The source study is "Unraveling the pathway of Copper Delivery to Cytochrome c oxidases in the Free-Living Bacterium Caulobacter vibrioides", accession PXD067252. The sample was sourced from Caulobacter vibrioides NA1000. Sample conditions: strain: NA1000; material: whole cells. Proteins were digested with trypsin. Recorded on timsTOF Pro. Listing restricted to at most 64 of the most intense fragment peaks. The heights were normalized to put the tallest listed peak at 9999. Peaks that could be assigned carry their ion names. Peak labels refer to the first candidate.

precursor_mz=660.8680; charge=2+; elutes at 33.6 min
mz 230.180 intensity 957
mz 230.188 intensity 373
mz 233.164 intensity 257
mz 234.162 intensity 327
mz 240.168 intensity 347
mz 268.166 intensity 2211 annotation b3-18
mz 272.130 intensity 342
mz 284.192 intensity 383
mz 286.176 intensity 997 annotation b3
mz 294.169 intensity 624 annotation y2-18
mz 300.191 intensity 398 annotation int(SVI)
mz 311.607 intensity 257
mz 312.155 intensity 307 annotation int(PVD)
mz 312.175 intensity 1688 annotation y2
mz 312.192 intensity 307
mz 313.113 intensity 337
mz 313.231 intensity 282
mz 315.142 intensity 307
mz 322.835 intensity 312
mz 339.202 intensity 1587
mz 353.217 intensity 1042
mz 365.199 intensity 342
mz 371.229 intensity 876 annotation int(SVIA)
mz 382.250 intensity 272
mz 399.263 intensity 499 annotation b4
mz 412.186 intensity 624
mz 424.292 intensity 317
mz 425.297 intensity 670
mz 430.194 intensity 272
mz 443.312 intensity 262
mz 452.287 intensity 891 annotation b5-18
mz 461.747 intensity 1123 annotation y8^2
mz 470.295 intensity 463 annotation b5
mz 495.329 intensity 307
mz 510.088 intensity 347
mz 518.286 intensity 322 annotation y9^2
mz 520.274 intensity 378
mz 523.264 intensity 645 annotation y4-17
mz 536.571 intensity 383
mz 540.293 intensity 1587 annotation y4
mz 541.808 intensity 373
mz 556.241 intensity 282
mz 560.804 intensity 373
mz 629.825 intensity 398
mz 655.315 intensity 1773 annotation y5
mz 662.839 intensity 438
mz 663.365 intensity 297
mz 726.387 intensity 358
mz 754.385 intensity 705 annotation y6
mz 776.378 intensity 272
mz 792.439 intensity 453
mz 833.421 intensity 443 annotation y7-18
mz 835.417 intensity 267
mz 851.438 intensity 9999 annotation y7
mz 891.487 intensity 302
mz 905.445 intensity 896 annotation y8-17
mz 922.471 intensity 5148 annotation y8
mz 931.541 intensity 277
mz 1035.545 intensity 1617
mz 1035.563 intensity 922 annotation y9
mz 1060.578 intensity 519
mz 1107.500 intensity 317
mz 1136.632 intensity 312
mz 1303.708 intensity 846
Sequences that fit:
  VSVIAPVDLDHR [0.99]
Formula: C58H97N17O18 | Theoretical neutral mass: 1319.7197 Da | Share of listed intensity explained: 63% | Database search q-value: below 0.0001 | Protein match: Dihydrofolate synthase/folylpolyglutamate synthase (CCNA_03655, A0A0H3CDY1) | Protein positions: 159-170 | Species: Caulobacter vibrioides | Order not shown by the fragments: V1-V3, L9-D10, H11-R12